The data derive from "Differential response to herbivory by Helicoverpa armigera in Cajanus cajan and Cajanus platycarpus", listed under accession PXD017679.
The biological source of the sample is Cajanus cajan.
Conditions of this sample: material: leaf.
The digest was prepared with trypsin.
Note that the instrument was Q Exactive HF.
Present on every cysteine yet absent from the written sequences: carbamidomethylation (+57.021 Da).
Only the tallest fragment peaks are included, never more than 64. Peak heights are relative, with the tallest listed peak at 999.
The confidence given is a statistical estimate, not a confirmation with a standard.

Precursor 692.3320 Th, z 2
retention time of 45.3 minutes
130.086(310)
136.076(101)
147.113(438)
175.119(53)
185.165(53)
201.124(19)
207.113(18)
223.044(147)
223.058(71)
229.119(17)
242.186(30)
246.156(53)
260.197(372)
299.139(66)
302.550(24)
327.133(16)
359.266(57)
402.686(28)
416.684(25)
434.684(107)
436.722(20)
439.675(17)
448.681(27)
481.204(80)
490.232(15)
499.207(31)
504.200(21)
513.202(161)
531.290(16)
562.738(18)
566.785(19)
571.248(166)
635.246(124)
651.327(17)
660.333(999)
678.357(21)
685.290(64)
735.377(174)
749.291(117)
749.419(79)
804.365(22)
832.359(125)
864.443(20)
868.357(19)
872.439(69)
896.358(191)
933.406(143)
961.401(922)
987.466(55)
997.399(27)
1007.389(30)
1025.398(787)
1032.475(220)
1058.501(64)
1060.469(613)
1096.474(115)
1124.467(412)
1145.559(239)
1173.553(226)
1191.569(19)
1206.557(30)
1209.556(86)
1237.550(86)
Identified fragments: 660.333 is parent-CH4SO^2, 961.401 is b9-CH4SO, 1025.398 is b9, 1060.469 is b10-CH4SO, 147.113 is y1, 1124.467 is b10, 260.197 is y2, 130.086 is y1-NH3, 1173.553 is b11-CH4SO, 896.358 is b8, 571.248 is b5-CH4SO, 513.202 is b9^2, 832.359 is b8-CH4SO, 635.246 is b5, 749.291 is b7, 1096.474 is a10, 1237.550 is b11, 1209.556 is a11, 749.419 is y7, 685.290 is b7-CH4SO, 359.266 is y3, 1007.389 is b9-H2O, 242.186 is y2-H2O, 448.681 is b8^2, 997.399 is a9, 504.200 is b9-H2O^2, 864.443 is y8, 566.785 is y10-NH3^2, 868.357 is a8, 562.738 is b10^2, 439.675 is b8-H2O^2
Possible identities:
#1 SM[+15.9949]REDGGFEVIK: 99%
Modifications: oxidation on M2; Molecular formula: C58H94N16O21S; Theoretical neutral mass: 1382.6500 Da; Precursor mass error: -0.4 ppm; Backbone bonds with an ion: 7 of 11; Taxon: Cajanus cajan; Measured neutral mass: 1382.649 Da